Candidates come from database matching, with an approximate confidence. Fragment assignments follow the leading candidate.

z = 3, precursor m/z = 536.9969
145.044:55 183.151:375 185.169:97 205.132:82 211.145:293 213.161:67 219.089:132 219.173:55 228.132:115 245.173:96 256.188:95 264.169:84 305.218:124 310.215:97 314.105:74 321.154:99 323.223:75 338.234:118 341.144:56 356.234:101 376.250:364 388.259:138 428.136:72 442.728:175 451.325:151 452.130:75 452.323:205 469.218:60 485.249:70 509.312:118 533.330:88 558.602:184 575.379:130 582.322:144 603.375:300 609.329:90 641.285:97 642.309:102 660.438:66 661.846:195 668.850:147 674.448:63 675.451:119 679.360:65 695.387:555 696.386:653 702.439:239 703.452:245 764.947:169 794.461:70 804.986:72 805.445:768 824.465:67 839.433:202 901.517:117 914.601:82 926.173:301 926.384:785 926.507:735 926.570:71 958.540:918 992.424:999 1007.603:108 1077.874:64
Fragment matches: 321.154 is y2-NH3+ | 376.250 is b1+ | 485.249 is y3+ | 575.379 is a3+ | 603.375 is b3+ | 674.448 is a4+ | 695.387 is y5+ | 702.439 is b4+ | 794.461 is y6+ | 804.986 is precursor++ | 914.601 is b6+
Peptide matches: {"(+304.21)-ALNVLVPIFYR": "90%"}
Molecular formula: C72[13C]7H126N16[15N]2O17; Calculated monoisotopic mass: 1607.9724 Da; Precursor error: -2.2 ppm; Matched intensity: 16%; Source protein: ATP-binding cassette sub-family B member 6 (ABCB6, Q9NP58); Residues: 277-287; Order not fixed by the main ion series: L2-N3, P7-I8, F9-R11

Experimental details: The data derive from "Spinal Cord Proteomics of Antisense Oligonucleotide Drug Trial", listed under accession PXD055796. Organism of origin: Homo sapiens. Recorded for this sample: run type: fraction series; material: spinal cord tissue; extract: high-pH reversed-phase peptide fraction; fraction: 58. enzyme=trypsin. The fragmentation method was HCD, and the measurements were made on Orbitrap Astral.